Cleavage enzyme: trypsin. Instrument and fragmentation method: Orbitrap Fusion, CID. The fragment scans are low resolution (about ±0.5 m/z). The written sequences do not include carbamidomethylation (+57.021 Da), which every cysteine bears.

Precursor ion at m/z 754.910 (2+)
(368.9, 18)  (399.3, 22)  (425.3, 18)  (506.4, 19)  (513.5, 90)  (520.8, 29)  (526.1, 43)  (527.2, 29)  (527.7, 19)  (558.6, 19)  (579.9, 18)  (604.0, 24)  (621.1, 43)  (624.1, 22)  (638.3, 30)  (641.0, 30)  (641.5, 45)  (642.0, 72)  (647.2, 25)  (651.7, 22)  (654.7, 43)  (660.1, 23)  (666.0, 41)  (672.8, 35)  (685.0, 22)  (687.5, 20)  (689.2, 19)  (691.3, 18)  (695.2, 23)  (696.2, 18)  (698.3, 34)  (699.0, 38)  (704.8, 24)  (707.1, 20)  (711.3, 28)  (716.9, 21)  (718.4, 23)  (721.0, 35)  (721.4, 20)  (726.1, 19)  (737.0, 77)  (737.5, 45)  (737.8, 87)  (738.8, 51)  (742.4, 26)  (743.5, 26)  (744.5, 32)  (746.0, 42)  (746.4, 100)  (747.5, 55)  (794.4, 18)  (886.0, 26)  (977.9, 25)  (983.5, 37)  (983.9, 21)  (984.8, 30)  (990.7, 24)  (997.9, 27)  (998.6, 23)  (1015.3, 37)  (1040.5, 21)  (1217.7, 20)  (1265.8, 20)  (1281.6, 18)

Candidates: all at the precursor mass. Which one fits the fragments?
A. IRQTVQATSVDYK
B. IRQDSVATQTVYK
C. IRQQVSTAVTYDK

The answer is C. Matched fragment ions of the b and y series: 4 for A, 4 for B and 7 for C.

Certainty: firm
Annotation:
| m/z | ion |
|---|---|
| 399.3 | y7²⁺ |
| 425.3 | y3 |
| 526.1 | y4 or b4 |
| 698.3 | y12²⁺ |
| 746.0 | p-H2O²⁺ |
| 983.5 | y9 or b9 |